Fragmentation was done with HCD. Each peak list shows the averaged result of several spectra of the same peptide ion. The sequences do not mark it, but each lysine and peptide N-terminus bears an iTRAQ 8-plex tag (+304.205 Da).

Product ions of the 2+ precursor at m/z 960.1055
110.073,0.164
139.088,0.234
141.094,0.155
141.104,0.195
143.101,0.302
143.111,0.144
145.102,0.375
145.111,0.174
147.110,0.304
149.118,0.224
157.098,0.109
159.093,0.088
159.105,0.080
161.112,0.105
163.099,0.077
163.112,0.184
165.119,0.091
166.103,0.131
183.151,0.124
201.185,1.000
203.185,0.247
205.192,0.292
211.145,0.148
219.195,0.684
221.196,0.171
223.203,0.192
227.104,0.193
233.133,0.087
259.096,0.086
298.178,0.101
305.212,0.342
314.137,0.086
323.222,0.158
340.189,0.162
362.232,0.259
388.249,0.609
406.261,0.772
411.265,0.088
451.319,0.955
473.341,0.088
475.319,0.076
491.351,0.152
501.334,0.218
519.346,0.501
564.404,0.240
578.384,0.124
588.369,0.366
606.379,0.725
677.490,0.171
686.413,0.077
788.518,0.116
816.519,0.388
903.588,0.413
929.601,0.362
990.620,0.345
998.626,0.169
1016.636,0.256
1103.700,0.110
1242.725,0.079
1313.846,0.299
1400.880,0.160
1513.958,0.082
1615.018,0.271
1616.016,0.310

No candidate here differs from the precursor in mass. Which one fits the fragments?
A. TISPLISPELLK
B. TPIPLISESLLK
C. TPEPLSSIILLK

A (TISPLISPELLK).

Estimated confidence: confident
Annotated peaks:
183.151  internal PL-CO
211.145  internal PL
227.104  internal PE
298.178  internal ISP
305.212  cleaved tag
314.137  internal SPE
340.189  internal PEL
406.261  b_1
411.265  internal ISPL
451.319  y_1
491.351  a_2
501.334  b_2-H2O
519.346  b_2
564.404  y_2
578.384  a_3
588.369  b_3-H2O
606.379  b_3
677.490  y_3
788.518  y_4-H2O
816.519  b_5
903.588  y_5
929.601  b_6
990.620  y_6
998.626  b_7-H2O
1016.636  b_7
1103.700  y_7
1242.725  b_9
1313.846  y_9
1400.880  y_10
1513.958  y_11